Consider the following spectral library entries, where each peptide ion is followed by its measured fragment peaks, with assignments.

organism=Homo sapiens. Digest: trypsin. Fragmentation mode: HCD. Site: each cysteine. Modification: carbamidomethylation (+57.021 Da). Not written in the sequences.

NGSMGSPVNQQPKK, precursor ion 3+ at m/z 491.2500
110.072 77
127.051 26 int(GS-H2O)
127.087 19
129.103 100 y1-H2O
130.087 46 y1-NH3
136.076 20
143.082 24
144.077 36 a2
145.061 19 int(GS)
147.113 64 y1
169.134 43 int(PV-CO)
172.072 72 b2
175.120 30
181.097 99
183.113 18
197.129 17 int(PV)
201.124 18
226.155 56 int(PK)
238.082 17
241.093 29 b3-H2O
244.166 19
245.077 24
259.103 21 b3
276.102 21 int(GSM)
301.130 20
311.172 19 int(PVN)
372.261 89 y3
513.269 29
516.190 26 b6-H2O
556.263 24
567.294 21
628.376 19 y5
713.347 26
725.396 22 y6-NH3
726.376 33
742.420 94 y6
841.491 22 y7
855.415 17
938.544 57 y8
1082.600 21 y10
Certainty: 99%

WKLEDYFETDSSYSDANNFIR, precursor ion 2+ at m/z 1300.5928
129.103 36
159.092 35 imm W
170.061 30
175.120 34 y1
298.156 100 b2-NH3
315.183 61 b2
358.163 14 int(LED)
399.226 21
428.268 49 b3
435.274 13 y3
549.317 14 y4
557.311 26 b4
663.361 18 y5
672.338 56 b5
734.398 99 y6
835.401 26 b6
849.425 20 y7
936.458 42 y8
982.470 26 b7
1099.521 26 y9
1111.515 25 b8
1186.555 32 y10
1207.559 14 y20^2+
1208.054 28 y20^2+ isotope
1273.588 78 y11
1291.596 22
1292.086 54 prec-NH3^2+
1327.590 25 b10
1388.617 41 y12
1489.663 71 y13
1618.709 56 y14
1765.778 51 y15
1928.854 35 y16
1929.841 46 y16 isotope
2043.884 21 y17
2044.868 29
2172.922 17 y18
2173.913 27 y18 isotope
2286.011 19 y19
2287.016 33 y19 isotope
Certainty: 99%

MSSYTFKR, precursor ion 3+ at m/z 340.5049
110.072 3
119.050 6
120.081 13 imm F
129.067 14
129.103 21
130.087 3
136.076 100 imm Y
146.064 10
147.077 20 int(SS-CO)
147.114 3
157.109 3 y1-H2O
175.072 12 int(SS)
175.120 53 y1
183.150 8
188.071 2
191.086 3 a2
192.103 7
209.165 11
211.145 3
212.104 2
221.130 3
223.108 39 int(SY-CO)
227.177 7
237.123 9 int(YT-CO)
251.104 3 int(SY)
265.119 3 int(YT)
276.172 4 y4^2+
286.189 3 y2-NH3
303.215 19 y2
320.125 6
322.250 88
421.174 3
450.284 35 y3
533.320 5 y4-H2O
534.307 2 y4-NH3
551.332 77 y4
561.315 3
696.389 3 y5-H2O
714.394 35 y5
801.429 3 y6
Certainty: 99%